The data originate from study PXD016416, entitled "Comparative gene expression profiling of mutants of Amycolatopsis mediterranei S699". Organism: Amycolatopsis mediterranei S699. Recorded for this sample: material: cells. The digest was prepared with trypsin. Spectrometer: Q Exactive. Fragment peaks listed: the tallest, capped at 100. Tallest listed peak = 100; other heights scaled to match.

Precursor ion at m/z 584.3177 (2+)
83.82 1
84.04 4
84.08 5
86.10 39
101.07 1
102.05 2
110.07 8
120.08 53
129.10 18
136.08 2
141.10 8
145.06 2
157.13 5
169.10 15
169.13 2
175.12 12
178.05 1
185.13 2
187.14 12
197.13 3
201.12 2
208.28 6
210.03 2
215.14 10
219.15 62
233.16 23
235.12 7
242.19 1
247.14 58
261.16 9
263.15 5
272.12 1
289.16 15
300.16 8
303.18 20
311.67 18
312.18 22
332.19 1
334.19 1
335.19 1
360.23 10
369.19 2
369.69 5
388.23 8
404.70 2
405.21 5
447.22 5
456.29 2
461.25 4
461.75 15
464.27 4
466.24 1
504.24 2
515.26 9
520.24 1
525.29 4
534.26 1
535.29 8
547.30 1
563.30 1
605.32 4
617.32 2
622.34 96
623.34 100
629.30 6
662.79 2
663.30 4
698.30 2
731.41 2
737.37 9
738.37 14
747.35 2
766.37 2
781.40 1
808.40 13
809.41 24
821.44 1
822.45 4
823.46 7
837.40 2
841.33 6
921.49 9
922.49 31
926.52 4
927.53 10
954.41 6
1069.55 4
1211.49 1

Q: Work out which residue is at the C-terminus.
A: R, arginine.

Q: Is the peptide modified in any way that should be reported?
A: Nope.

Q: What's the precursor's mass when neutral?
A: 1166.621 Da [(m/z − 1.00728) × 2].

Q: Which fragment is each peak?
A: 175.12 y1 +R; 289.16 y3 +GG; 388.23 y4 +V; 525.29 y5 +H; 263.15 y5^2; 622.34 y6 +P; 311.67 y6^2; 737.37 y7 +D; 369.19 y7^2; 808.40 y8 +A; 404.70 y8^2; 921.49 y9 +L; 461.25 y9^2; 247.14 b2 +VF; 360.23 b3 +L; 605.32 y6-NH3; 219.15 a2; 157.13 internal-LA-CO; 185.13 internal-LA; 233.16 internal-FL-CO; 235.12 internal-PH; 261.16 internal-FL; 300.16 internal-LAD; 332.19 internal-FLA; 447.22 internal-FLAD; 86.10 immonium L/I; 110.07 immonium H; 120.08 immonium F

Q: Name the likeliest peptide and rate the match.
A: VFLADPHVGGR, probability 99%

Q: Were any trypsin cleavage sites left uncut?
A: No, none.